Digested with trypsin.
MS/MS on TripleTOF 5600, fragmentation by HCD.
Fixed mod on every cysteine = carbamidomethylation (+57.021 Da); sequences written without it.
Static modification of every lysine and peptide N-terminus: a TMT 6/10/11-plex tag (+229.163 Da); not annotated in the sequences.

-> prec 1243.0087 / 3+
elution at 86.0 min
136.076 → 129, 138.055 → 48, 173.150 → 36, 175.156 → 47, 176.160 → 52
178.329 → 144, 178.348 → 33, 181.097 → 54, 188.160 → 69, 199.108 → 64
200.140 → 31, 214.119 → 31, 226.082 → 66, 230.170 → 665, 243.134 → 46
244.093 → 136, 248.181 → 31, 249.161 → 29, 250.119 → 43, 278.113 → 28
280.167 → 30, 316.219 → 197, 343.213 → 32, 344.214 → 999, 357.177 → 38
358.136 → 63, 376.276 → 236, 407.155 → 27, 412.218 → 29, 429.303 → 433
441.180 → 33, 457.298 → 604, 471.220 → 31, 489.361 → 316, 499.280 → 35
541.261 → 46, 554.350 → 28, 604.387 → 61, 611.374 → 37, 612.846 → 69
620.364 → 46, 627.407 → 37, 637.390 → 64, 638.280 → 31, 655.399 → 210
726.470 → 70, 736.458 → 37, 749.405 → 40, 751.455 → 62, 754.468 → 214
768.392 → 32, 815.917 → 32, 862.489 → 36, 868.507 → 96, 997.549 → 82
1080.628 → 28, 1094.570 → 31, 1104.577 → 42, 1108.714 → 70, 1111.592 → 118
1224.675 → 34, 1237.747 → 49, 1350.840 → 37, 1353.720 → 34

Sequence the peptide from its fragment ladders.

A neutral mass of 3726.004 Da follows from the precursor at m/z 1243.0087 with charge 3+.

y series, reading in from the C-terminus, initial value water plus a proton (19.018):
y1 376.276: +357.258 = K(+229.16)
y2 489.361: +113.085 = L/I
y3 604.387: +115.026 = D
y4 751.455: +147.068 = F
y5 1108.714: +357.259 = K(+229.16)
y6 1237.747: +129.033 = E
y7 1350.840: +113.093 = L/I
Last y ion to MH+: 2376.17 = an open gap

Stepping through the b ions from the N-terminus, beginning from a proton (1.007):
b1 344.214: +343.207 = N with the terminal +229.16
b2 457.298: +113.084 = L/I
b3 554.350: +97.052 = P
b4 655.399: +101.049 = T
b5 754.468: +99.069 = V
b6 868.507: +114.039 = N
b7 997.549: +129.042 = E
b8 1111.592: +114.043 = N
b9 1224.675: +113.083 = L/I
b10 1353.720: +129.045 = E

Joining the ladders at b 1353.720 and y 1350.840: 1023.46 = an open gap

The steps fix NLPTVNENLE<gap 1023.46>LEKFDLK, where a mass stands for residues that they leave open. L stands for leucine or isoleucine, which have the same mass.

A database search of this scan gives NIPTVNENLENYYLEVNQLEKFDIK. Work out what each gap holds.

NYYLEVNQ weighs 1023.466, for the gap of 1023.46.
Its calculated mass is 3726.012 Da, and the precursor gives 3726.004.

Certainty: confident
Matched peaks:
  376.276 y1
  489.361 y2
  604.387 y3
  751.455 y4
  1108.714 y5
  1237.747 y6
  1350.840 y7
  344.214 b1
  457.298 b2
  554.350 b3
  655.399 b4
  754.468 b5
  868.507 b6
  997.549 b7
  1111.592 b8
  1224.675 b9
  1353.720 b10
  637.390 b4-H2O
  736.458 b5-H2O
  1094.570 b8-NH3
  316.219 a1
  429.303 a2
  627.407 a4
  726.470 a5
  181.097 internal-PT-H2O
  199.108 internal-PT
  214.119 internal-VN
  226.082 internal-NE-H2O
  243.134 internal-LE
  244.093 internal-NE
  250.119 internal-NY-CO
  278.113 internal-NY
  357.177 internal-ENL
  358.136 internal-NEN
  407.155 internal-ENY
  412.218 internal-PTVN
  441.180 internal-NYY
  471.220 internal-NENL
  541.261 internal-PTVNE
  620.364 internal-KFD
  749.405 internal-EKFD
  136.076 Imm-Y
  230.170 intact tag